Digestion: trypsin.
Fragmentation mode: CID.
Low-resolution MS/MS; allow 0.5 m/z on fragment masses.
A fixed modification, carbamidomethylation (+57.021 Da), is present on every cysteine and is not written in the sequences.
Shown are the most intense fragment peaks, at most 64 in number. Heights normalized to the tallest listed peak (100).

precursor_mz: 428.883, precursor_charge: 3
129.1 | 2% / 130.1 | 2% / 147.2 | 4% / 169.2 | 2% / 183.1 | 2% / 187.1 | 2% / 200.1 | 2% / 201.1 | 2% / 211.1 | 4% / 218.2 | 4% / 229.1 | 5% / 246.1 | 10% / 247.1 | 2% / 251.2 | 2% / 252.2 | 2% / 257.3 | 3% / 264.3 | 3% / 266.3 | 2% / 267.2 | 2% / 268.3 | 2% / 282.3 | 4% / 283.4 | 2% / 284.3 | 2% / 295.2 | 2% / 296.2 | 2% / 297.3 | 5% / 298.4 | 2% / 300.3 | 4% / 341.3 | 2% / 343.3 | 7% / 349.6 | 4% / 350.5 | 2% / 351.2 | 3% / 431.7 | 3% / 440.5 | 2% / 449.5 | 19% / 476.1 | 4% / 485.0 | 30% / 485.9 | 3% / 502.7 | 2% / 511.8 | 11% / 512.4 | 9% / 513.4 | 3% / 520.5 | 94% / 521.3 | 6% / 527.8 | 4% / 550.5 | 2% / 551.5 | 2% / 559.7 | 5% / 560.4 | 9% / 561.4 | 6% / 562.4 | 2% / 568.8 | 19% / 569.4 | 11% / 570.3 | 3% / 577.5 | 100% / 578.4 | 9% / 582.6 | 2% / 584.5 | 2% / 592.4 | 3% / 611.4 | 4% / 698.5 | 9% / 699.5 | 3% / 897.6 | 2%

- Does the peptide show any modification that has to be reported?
  No modifications to list.

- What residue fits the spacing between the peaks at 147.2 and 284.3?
  Measured gap 137.1 versus residue mass 137.1: a match to histidine (H).

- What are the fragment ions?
  577.5 is y11 2+, 520.5 is y10 2+, 485.0 is y9 2+, 449.5 is y8 2+, 568.8 is y11-NH3 2+ or y11-H2O 2+, 511.8 is y10-NH3 2+ or y10-H2O 2+, 246.1 is b2, 698.5 is y6, 512.4 is y4, 229.1 is b2-NH3, 611.4 is y5, 147.2 is y1, 218.2 is a2, 513.4 is y4 M+1, 699.5 is y6 M+1, 284.3 is y2, 129.1 is y1-H2O, 267.2 is y2-NH3, 897.6 is y8

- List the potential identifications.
  1. MNAAAQSVDIHK - 99%

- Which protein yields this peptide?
  Signal transduction protein (B9G79_09230, A0A1Z3N8D7, Bdellovibrio bacteriovorus), residues 1 to 12.